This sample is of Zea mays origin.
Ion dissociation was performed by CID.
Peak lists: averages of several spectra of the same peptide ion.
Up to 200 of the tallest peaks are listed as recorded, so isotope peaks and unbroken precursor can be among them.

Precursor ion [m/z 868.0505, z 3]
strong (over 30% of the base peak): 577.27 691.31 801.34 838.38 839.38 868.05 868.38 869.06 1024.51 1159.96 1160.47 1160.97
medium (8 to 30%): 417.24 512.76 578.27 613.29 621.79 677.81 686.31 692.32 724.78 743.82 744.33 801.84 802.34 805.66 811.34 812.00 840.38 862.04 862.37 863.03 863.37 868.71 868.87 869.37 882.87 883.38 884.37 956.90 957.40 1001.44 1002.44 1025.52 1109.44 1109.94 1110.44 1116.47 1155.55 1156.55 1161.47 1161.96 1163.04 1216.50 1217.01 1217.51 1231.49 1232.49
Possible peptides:
  GLITC[+57.0215]ITHGAMSEDDYFNC[+57.0215]IER [99%]
PTMs: carbamidomethylation on C5 and carbamidomethylation on C19
Chemical formula: C109H168N30O38S3
Theoretical neutral mass: 2601.1298 Da
Matched intensity: 85%
Cleavages seen: 13 of 21
Peak labels:
y3 417.24
b10^2 512.76
y4 577.27
y4 M+1 578.27
b12^2 621.79
b13^2 686.31
y5 691.31
y5 M+1 692.32
b14^2 743.82
b14^2 M+1 744.33
b15^2 801.34
b15^2 M+1 801.84
b15^2 M+2 802.34
y20^3 811.34
y6 838.38
y6 M+1 839.38
y6 M+2 840.38
precursor-H2O^3 862.04
precursor-H2O^3 M+1 862.37
precursor^3 868.05
precursor^3 M+1 868.38
precursor^3 M+2 868.71
precursor^3 M+3 869.06
b16^2 882.87
b16^2 M+1 883.38
y7 1001.44
y7 M+1 1002.44
b10 1024.51
b10 M+1 1025.52
y18^2 1109.44
y18^2 M+1 1109.94
y18^2 M+2 1110.44
y8 1116.47
b11 1155.55
b11 M+1 1156.55
y19^2 1159.96
y19^2 M+1 1160.47
y19^2 M+2 1160.97
y19^2 M+3 1161.47
y20^2 1216.50
y20^2 M+1 1217.01
y20^2 M+2 1217.51
y9 1231.49
y9 M+1 1232.49